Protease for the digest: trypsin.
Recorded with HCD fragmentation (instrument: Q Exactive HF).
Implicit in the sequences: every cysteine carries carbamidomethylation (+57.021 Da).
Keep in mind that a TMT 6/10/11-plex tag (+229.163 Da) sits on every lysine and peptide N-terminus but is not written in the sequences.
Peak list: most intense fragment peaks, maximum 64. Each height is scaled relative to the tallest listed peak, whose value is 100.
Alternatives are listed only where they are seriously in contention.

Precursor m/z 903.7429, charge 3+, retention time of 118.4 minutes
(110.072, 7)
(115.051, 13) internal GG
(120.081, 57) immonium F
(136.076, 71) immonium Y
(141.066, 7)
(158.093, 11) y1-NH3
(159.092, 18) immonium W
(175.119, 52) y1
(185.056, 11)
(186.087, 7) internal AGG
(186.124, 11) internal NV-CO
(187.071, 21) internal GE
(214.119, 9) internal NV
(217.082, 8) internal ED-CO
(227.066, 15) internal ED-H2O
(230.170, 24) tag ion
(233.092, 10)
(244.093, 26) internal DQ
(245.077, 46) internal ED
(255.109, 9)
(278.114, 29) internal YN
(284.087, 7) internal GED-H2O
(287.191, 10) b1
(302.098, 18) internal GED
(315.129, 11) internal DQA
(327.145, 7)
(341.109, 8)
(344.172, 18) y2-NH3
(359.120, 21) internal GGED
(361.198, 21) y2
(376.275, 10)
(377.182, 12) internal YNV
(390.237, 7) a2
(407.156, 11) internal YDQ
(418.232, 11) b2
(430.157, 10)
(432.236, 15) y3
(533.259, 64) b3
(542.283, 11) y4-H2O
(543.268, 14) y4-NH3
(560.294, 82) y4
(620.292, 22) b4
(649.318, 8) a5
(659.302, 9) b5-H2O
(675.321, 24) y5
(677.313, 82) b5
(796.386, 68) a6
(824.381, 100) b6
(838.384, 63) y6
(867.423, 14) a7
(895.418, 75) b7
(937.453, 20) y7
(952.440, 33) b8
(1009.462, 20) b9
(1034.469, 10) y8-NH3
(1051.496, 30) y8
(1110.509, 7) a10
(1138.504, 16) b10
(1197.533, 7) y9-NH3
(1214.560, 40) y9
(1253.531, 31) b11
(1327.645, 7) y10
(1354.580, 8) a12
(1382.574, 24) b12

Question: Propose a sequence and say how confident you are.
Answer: GMDSGFAGGEDEIYNVYDQAWR
Estimated confidence: high, 99%

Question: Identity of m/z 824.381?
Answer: That peak, m/z 824.381, is b6: the first 6 residues (GMDSGF), charge 1+.

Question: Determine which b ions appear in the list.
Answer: b1, b2, b3, b4, b5, b6, b7, b8, b9, b10, b11 and b12.

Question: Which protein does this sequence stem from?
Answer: SNW domain-containing protein 1 (SNW1, Q13573), residues 417 to 438.